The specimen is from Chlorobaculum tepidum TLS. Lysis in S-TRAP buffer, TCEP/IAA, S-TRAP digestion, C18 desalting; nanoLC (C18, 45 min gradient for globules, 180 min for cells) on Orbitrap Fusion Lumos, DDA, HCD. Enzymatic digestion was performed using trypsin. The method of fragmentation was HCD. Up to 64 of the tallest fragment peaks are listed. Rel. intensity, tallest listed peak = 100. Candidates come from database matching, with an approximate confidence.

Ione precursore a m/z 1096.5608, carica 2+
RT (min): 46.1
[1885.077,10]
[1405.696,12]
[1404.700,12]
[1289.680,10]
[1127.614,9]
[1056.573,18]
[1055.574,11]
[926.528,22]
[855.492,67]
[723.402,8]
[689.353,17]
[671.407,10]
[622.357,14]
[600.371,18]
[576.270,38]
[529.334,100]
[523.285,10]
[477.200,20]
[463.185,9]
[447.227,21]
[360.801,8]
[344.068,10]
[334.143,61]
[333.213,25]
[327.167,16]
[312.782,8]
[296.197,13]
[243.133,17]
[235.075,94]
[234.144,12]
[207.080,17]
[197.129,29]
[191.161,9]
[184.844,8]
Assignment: M(diox)AVIELVDYAEAPSAAPVVSK (good)
Molecular formula: C97H158N22O33S | Source protein: Large ribosomal subunit protein bL17 (rplQ, Q8KAJ9) | Position in protein: 110-130 | Organism: Chlorobaculum tepidum | Measured neutral mass: 2191.107 Da | Order not shown by the fragments: M1-A2, Y9-A10, P13-S14, P17-V18, S20-K21
Marked peaks: y2 (234.144), y3 (333.213), y5 (529.334), y6 (600.371), y7 (671.407), y9 (855.492), y10 (926.528), y11 (1055.574), y13 (1289.680), y14 (1404.700), b2 (235.075), b3 (334.143), b4 (447.227), b5 (576.270), b6 (689.353), a2 (207.080), int PV (197.129), int IE (243.133), int PVV (296.197), int APSA (327.167), int PSAAPV (523.285), y14 iso1 (1405.696)